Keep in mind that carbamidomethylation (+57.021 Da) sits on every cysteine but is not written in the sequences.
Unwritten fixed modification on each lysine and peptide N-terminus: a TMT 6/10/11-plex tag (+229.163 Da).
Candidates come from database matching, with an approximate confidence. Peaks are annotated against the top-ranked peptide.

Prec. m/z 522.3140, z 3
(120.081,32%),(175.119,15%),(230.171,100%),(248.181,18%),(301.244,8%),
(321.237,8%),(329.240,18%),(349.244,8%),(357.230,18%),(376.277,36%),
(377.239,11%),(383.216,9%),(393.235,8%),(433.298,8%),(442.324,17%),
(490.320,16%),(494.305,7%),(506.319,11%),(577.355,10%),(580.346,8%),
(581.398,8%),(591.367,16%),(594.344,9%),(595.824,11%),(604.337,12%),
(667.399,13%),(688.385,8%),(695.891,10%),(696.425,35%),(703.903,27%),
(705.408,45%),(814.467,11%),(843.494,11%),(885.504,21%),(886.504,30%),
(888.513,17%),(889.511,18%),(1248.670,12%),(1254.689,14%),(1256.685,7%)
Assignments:
376.277	y1 +K
490.320	y2 +N
591.367	y3 +T
705.408	y4 +N
329.240	b1 +V
442.324	b2 +I
357.230	b4 2+ +RD
688.385	y4-NH3
581.398	b3-NH3
696.425	b4-NH3
843.494	b5-NH3
301.244	a1
120.081	immonium F
230.171	tag ion
Possible peptides:
1) VIRDFNTNK (prob. 0.99)
PTMs: only the fixed ones
Molecular formula: C64[13C]8H119N17[15N]2O19
Cleavages seen: 7 of 8
Stretches of unproven order: R3-D4

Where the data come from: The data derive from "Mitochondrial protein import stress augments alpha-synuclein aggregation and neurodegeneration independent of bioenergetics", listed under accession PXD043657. Sample origin: Mus musculus. The sample: material: spinal cord, Triton X-100 insoluble fraction; extract: 0.5% Triton X-100 insoluble fraction. Cleavage enzyme: trypsin. Analysis was carried out on Orbitrap Fusion Lumos.